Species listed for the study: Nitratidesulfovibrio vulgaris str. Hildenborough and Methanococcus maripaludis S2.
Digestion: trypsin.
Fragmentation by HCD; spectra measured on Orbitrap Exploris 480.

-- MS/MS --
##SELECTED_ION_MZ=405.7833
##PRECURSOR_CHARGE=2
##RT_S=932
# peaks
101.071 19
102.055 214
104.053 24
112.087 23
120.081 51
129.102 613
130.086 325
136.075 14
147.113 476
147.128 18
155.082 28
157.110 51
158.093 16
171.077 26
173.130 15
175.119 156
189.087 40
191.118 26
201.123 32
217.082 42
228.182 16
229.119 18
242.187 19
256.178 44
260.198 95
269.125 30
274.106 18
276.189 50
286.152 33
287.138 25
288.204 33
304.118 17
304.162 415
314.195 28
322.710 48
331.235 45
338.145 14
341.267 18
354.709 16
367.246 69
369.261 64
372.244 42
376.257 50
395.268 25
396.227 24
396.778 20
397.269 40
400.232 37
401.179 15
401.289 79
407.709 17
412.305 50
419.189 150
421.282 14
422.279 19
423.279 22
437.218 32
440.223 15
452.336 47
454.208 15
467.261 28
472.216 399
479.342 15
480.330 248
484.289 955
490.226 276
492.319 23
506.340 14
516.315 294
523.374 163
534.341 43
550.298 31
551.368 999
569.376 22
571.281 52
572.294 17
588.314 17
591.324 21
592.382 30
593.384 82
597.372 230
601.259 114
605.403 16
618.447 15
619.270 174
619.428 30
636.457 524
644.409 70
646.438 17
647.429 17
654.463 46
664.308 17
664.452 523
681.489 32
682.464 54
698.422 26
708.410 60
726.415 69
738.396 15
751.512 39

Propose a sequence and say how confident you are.
RPLIAIK
Probability: 0.95
Close rivals: none found

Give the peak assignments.
112.087 imm(R-17) | 129.102 y1-18 | 130.086 y1-17 | 147.113 y1 | 242.187 y2-18 | 260.198 y2 | 276.189 b5(2+) | 331.235 y3 | 367.246 b3 | 395.268 int(PLIA) | 396.778 parent-18(2+) | 397.269 parent-17(2+) | 452.336 a4 | 480.330 b4 | 523.374 a5 | 534.341 b5-17 | 551.368 b5 | 636.457 a6 | 646.438 b6-18 | 647.429 b6-17 | 654.463 y6 | 664.452 b6

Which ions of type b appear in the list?
b3, b4, b5 and b6.

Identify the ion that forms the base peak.
Assignment for m/z 551.368: b5, i.e. the first 5 residues (RPLIA), charge 1+.

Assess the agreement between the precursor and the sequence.
The calculated m/z comes out at 405.7816, for an error of +4.1 ppm.